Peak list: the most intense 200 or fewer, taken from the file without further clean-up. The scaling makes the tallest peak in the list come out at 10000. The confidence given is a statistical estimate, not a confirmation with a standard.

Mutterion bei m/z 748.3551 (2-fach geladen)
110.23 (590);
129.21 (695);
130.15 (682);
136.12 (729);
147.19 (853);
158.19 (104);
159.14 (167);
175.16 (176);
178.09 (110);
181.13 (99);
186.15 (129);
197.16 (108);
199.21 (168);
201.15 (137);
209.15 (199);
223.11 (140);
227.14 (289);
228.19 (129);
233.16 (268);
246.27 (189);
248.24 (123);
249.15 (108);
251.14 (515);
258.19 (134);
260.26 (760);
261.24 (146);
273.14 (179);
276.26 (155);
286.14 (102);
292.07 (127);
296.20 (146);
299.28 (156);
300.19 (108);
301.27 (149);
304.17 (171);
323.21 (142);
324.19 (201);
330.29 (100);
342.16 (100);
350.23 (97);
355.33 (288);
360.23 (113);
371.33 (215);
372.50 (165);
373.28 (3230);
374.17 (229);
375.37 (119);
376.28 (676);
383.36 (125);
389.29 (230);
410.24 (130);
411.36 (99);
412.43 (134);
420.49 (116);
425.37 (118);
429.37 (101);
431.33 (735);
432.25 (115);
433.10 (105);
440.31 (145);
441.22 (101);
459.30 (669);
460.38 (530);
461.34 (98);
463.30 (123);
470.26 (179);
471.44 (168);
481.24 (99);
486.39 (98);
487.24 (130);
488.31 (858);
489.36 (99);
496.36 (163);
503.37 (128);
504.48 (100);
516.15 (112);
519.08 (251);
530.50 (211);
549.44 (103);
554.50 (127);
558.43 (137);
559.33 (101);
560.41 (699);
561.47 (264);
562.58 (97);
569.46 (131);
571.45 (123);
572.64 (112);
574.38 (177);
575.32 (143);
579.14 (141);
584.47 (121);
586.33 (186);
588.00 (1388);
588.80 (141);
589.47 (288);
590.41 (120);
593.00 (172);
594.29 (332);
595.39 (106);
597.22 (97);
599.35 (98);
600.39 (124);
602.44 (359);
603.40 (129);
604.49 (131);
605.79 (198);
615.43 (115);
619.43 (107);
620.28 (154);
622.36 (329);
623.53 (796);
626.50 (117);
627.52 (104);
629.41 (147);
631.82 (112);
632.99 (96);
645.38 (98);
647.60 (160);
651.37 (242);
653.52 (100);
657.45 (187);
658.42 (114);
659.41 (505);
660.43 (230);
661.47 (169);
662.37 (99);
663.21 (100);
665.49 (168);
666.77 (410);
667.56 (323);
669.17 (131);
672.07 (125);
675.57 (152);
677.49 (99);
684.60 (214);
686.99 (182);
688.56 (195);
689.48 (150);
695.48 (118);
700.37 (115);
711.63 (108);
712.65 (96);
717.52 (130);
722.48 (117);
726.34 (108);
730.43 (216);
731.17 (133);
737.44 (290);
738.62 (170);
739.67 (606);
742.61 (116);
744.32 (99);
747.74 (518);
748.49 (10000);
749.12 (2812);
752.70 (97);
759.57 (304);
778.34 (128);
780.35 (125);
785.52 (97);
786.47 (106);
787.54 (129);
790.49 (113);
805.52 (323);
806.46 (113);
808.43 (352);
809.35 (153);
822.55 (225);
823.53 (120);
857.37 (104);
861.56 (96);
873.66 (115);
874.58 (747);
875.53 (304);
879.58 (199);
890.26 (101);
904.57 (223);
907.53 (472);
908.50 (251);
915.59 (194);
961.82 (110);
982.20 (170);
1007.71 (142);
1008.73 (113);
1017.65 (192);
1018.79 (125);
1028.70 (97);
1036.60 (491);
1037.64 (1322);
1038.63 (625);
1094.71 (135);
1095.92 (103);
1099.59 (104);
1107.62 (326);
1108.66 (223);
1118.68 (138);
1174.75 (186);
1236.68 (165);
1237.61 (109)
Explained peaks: no ion series assigned
Call: no peptide assigned
Measured neutral mass: 1494.696 Da

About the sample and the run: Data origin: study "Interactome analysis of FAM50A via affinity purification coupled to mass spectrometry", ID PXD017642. Derived from Homo sapiens. The sample: strain: HEK-293T/17; material: cells, whole-cell extract; extract: streptavidin affinity purification, on-bead tryptic digest. Enzyme: trypsin. Recorded with HCD fragmentation (instrument: Orbitrap Fusion). Fragment masses are of low resolution, good to about 0.5 m/z.